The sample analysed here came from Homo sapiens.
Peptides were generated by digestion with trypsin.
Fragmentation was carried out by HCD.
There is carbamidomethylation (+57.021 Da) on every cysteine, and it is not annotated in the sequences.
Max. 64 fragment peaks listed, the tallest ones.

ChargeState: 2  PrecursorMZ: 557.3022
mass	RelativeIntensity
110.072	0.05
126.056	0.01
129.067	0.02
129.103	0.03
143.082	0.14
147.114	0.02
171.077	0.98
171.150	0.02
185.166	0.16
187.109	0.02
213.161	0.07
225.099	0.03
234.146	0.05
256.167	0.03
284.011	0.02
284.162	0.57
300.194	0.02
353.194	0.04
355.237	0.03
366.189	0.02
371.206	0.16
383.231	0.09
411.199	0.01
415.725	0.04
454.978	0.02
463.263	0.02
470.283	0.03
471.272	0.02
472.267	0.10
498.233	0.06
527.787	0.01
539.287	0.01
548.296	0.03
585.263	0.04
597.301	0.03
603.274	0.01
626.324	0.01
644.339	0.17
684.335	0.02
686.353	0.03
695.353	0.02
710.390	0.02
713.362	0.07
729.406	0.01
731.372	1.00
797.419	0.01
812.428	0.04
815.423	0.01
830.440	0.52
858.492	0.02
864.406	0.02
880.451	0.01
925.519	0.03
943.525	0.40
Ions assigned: 147.114 (y1) | 234.146 (y2) | 371.206 (y3) | 644.339 (y6) | 731.372 (y7) | 366.189 (y7++) | 830.440 (y8) | 415.725 (y8++) | 943.525 (y9) | 472.267 (y9++) | 171.077 (b1) | 284.162 (b2) | 383.231 (b3) | 880.451 (b8) | 129.103 (y1-H2O) | 353.194 (y3-H2O) | 713.362 (y7-H2O) | 812.428 (y8-H2O) | 925.519 (y9-H2O) | 463.263 (y9-H2O++) | 539.287 (b5-H2O) | 626.324 (b6-H2O) | 143.082 (a1) | 256.167 (a2) | 355.237 (a3) | 548.296 (precursor-H2O++) | 185.166 (LV-CO internal) | 187.109 (VS internal) | 213.161 (LV internal) | 225.099 (HS internal) | 300.194 (LVS internal) | 411.199 (SSVH internal) | 110.072 (Imm-H)
Call: [Acetyl]-QLVSSSVHSK (near certain)
Modified residues: acetylation on the N-terminus
Elemental formula: C47H80N14O17
Bond coverage: 7 of 9
Source protein: Cdc42 effector protein 4 (CDC42EP4, Q9H3Q1)
Position in protein: 6-15
Protein's organism: Homo sapiens
Observed mass: 1112.590 Da
Residues whose order the peaks leave open: S5-V7